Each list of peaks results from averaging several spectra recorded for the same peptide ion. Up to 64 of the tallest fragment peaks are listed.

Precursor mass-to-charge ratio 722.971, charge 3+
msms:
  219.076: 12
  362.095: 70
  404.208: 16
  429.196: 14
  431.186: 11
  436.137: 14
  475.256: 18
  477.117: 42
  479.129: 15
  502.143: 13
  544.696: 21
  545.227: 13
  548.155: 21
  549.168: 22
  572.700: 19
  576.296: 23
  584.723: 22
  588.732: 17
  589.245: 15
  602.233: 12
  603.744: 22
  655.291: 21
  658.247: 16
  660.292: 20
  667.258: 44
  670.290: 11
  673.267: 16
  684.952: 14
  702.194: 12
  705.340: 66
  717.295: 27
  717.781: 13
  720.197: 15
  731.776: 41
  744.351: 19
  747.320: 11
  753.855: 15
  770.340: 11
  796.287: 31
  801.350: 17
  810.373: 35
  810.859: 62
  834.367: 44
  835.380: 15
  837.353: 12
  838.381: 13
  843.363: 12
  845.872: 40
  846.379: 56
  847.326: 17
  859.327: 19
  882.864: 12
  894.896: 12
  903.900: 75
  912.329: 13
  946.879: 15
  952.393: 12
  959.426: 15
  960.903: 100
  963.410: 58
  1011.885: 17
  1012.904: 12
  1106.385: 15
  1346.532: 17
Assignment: DMDDAN(+0.98)GKQEVEEETAQEK
Reliability: probable, 90%
Lower-ranked matches: DMDDANGKQ(+0.98)EVEEETAQEK - unlikely, 5%
Same sequence; the site is what is uncertain.
Order not fixed by the main ion series: D1-M2, N6-G7, Q9-V11, Q17-K19
Ions assigned, taking the likeliest candidate:
404.208,y3
475.256,y4
576.296,y5
705.340,y6
834.367,y7
963.410,y8
660.292,y11²⁺
810.373,y14²⁺
845.872,y15²⁺
960.903,y17²⁺
362.095,b3
477.117,b4
548.155,b5
720.197,b7
667.258,b12²⁺
731.776,b13²⁺
796.287,b14²⁺
744.351,y13-NH3²⁺
801.350,y14-H2O²⁺
837.353,y15-NH3²⁺
894.896,y16-NH3²⁺
952.393,y17-NH3²⁺
702.194,b7-H2O
544.696,b10-NH3²⁺
658.247,b12-H2O²⁺
219.076,a2
717.295,parent-NH3³⁺
429.196,N(+0.98)GKQ internal
835.380,y7 13C
846.379,y15²⁺ 13C

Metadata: The sample material stems from Zea mays. Fragmentation was carried out by CID.